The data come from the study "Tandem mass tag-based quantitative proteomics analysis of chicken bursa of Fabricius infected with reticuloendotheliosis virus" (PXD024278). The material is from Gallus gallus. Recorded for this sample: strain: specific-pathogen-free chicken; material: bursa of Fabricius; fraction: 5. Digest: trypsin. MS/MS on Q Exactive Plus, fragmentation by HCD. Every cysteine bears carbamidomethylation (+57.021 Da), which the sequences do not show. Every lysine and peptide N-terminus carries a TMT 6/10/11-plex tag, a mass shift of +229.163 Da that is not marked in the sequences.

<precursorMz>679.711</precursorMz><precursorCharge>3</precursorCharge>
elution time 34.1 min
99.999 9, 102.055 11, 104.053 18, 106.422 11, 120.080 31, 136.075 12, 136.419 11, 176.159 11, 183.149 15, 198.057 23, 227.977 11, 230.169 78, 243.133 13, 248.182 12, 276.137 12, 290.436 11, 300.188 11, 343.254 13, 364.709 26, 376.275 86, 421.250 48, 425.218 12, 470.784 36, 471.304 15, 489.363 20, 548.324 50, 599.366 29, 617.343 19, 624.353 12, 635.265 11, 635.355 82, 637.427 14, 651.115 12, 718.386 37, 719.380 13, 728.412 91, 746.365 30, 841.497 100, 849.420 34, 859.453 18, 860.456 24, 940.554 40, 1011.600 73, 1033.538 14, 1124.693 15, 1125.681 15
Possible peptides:
* LQQELVALMM[Oxidation]SGDK (confidence 55%)
* LQQELVALM[Oxidation]MSGDK (confidence 45%)
The site of the modification is ambiguous.
Protein: Ubiquitin conjugating enzyme E2 U (UBE2U, A0A8V0Z0F1)
Position in protein: 35-48
Species: Gallus gallus
Observed mass: 2036.111 Da
Interpreted peaks for the first candidate:
- 376.275: y1+
- 548.324: y3+
- 635.355: y4+
- 343.254: b1+
- 599.366: b3+
- 728.412: b4+
- 841.497: b5+
- 940.554: b6+
- 1011.600: b7+
- 1124.693: b8+
- 617.343: y4-H2O+
- 243.133: internal EL
- 102.055: imm E
- 104.053: imm M
- 230.169: intact tag